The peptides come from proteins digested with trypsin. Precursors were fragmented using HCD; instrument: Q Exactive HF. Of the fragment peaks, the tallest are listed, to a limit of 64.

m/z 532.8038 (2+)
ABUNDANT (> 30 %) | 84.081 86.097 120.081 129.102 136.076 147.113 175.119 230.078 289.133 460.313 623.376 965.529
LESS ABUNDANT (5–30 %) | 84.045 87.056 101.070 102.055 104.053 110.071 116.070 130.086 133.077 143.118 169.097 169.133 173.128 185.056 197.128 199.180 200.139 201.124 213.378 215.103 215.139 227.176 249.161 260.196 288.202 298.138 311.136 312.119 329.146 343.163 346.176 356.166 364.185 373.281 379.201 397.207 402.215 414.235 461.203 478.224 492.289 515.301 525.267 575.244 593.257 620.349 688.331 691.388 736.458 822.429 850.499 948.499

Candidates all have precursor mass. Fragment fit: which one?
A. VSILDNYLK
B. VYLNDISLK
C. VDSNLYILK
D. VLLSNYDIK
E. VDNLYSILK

Candidate E, VDNLYSILK.

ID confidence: very strong, 99%
Marked peaks: {"imm. K-NH3": 84.081, "imm. L/I": 86.097, "imm. N": 87.056, "y1-H2O": 129.102, "y1-NH3": 130.086, "imm. Y": 136.076, "y1": 147.113, "int. SI-CO": 173.128, "int. IL-CO": 199.180, "int. SI": 201.124, "b2": 215.103, "int. IL": 227.176, "int. DN": 230.078, "y2": 260.196, "b3-H2O": 311.136, "b3-NH3": 312.119, "b3": 329.146, "int. DNL": 343.163, "int. LYS-H2O": 346.176, "int. LYS": 364.185, "y3": 373.281, "y4": 460.313, "y5": 623.376, "y6": 736.458, "y7": 850.499, "y8-NH3": 948.499, "y8": 965.529}